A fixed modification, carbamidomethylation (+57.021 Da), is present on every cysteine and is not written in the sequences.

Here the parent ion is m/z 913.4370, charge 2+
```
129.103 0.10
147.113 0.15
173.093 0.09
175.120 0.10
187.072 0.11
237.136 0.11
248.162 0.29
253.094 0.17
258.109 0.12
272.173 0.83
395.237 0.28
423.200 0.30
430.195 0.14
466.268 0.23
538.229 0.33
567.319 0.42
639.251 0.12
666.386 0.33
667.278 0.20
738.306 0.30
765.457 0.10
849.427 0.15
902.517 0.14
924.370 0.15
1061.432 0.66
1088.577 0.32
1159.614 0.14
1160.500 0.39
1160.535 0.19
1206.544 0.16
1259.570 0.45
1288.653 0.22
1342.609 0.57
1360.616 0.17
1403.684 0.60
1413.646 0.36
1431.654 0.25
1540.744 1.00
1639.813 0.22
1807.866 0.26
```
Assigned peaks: 147.113: y1, 248.162: y2, 466.268: y4, 567.319: y5, 666.386: y6, 765.457: y7, 902.517: y8, 1088.577: y10, 1159.614: y11, 1288.653: y12, 1403.684: y13, 1540.744: y14, 1639.813: y15, 187.072: b2, 423.200: b4, 538.229: b5, 738.306: b7, 924.370: b9, 1061.432: b10, 1160.500: b11, 1259.570: b12, 1360.616: b13, 1431.654: b14, 129.103: y1-H2O, 1342.609: b13-H2O, 1413.646: b14-H2O, 173.093: internal-TA, 237.136: internal-VH, 253.094: internal-HD, 258.109: internal-EAG
Peptide matches:
1. GEVHDEAGEHVVTAFTK | 0.99
PTMs: none | Monoisotopic mass: 1824.8642 Da | Precursor error: -2.6 ppm | Intensity explained: 78% | Bond coverage: 14 of 16 | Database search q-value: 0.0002 | Source protein: UPF0336 protein SRIMR7_22190 (SRIMR7_22190, A0ABY3Z3G8) | Protein positions: 125-141 | Residues the ladder does not order: G1-E2, G8-E9

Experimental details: The sample originates from Streptomyces rimosus subsp. rimosus. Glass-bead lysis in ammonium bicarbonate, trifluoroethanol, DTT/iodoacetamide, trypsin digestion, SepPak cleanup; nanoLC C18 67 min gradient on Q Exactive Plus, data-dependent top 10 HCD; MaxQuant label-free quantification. Sample conditions: material: cells. Proteins were cut into peptides with trypsin. These are deconvoluted peaks, so an ion of higher charge, the precursor included, can appear at its 1+ m/z.